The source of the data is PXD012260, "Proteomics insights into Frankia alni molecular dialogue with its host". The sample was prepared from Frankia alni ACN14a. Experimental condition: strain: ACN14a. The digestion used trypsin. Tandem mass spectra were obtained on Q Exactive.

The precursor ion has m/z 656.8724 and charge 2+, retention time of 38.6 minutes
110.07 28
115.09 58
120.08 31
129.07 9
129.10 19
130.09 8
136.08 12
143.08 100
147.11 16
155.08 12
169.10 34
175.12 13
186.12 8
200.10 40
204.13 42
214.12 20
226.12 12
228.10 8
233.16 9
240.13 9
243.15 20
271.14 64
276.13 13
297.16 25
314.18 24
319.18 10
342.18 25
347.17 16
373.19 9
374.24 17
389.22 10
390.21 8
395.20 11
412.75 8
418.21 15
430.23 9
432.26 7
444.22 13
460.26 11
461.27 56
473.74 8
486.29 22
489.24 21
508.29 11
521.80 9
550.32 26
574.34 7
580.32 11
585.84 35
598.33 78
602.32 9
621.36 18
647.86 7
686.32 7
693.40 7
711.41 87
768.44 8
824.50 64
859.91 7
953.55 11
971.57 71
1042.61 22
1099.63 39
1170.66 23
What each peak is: 147.11: y1; 204.13: y2; 374.24: y4; 461.27: y5; 598.33: y6; 711.41: y7; 824.50: y8; 412.75: y8++; 971.57: y9; 486.29: y9++; 1042.61: y10; 521.80: y10++; 1099.63: y11; 550.32: y11++; 1170.66: y12; 585.84: y12++; 621.36: y13++; 143.08: b2; 214.12: b3; 271.14: b4; 342.18: b5; 489.24: b6; 602.32: b7; 129.10: y1-H2O; 130.09: y1-NH3; 580.32: y6-H2O; 693.40: y7-H2O; 115.09: a2; 186.12: a3; 243.15: a4; 314.18: a5; 574.34: a7; 647.86: prec-H2O++; 129.07: internal-AG; 200.10: internal-AAG; 276.13: internal-GAF; 347.17: internal-AGAF; 389.22: internal-GAFI; 395.20: internal-LHSG; 110.07: immonium H; 120.08: immonium F
Ranked matches:
- AAAGAFILHSGLGK	0.99
Elemental formula: C60H97N17O16; Monoisotopic mass: 1311.7299 Da; Mass error: +0.2 ppm; Explained intensity: 82%; Backbone bonds with an ion: 12 of 13; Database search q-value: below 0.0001; Source protein: Membrane protein (FRAAL0925, Q0RS74)